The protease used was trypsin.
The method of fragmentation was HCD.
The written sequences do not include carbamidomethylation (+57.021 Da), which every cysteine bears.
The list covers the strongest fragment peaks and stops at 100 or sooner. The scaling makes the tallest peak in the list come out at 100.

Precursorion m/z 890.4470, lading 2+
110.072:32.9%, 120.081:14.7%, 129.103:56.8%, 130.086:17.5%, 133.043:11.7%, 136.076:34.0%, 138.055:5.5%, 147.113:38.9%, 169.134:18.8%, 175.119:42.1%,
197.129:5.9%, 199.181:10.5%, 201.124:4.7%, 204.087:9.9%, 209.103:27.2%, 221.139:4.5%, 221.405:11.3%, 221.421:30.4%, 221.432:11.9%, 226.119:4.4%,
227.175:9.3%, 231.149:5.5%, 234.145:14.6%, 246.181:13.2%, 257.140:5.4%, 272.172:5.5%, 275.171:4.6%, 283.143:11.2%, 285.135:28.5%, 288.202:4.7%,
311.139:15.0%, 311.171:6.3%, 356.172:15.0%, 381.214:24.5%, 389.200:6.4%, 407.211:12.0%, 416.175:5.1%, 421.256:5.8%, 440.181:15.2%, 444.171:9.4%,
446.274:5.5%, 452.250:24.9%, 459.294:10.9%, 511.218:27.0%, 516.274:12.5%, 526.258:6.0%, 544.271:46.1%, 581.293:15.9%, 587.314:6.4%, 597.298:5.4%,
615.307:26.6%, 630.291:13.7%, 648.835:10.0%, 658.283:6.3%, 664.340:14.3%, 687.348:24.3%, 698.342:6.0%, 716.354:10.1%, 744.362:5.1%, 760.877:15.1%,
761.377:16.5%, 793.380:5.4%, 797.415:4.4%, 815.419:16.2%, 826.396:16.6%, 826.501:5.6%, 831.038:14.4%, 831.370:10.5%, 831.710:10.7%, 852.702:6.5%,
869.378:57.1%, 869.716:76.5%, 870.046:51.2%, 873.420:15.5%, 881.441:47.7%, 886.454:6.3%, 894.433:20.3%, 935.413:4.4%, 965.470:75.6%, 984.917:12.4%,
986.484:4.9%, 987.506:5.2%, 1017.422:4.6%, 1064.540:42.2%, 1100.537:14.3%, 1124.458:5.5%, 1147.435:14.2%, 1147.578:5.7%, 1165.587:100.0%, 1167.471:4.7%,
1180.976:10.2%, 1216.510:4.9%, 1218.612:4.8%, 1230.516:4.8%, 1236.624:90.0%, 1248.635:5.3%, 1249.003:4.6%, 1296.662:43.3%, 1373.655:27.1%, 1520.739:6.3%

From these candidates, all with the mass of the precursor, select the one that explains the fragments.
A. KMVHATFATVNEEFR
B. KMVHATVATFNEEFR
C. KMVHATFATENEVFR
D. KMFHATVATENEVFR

Choice D (KMFHATVATENEVFR). Ion types: b and y; matched: 10 for A, 4 for B, 12 for C and 20 for D.

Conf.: almost certain
Assignments:
175.119 → y(1)
421.256 → y(3)
664.340 → y(5)
793.380 → y(6)
894.433 → y(7)
965.470 → y(8)
1064.540 → y(9)
1165.587 → y(10)
1236.624 → y(11)
687.348 → y(12)++
1520.739 → y(13)
760.877 → y(13)++
826.396 → y(14)++
407.211 → b(3)
544.271 → b(4)
615.307 → b(5)
716.354 → b(6)
815.419 → b(7)
886.454 → b(8)
987.506 → b(9)
1147.578 → y(10)-H2O
1218.612 → y(11)-H2O
389.200 → b(3)-H2O
526.258 → b(4)-H2O
597.298 → b(5)-H2O
698.342 → b(6)-H2O
797.415 → b(7)-H2O
516.274 → a(4)
587.314 → a(5)
881.441 → parent-H2O++
201.124 → internal TV
209.103 → internal HA
257.140 → internal FH-CO
285.135 → internal FH
356.172 → internal FHA
416.175 → internal MFH
110.072 → imm H
120.081 → imm F
761.377 → y(13)++ M+1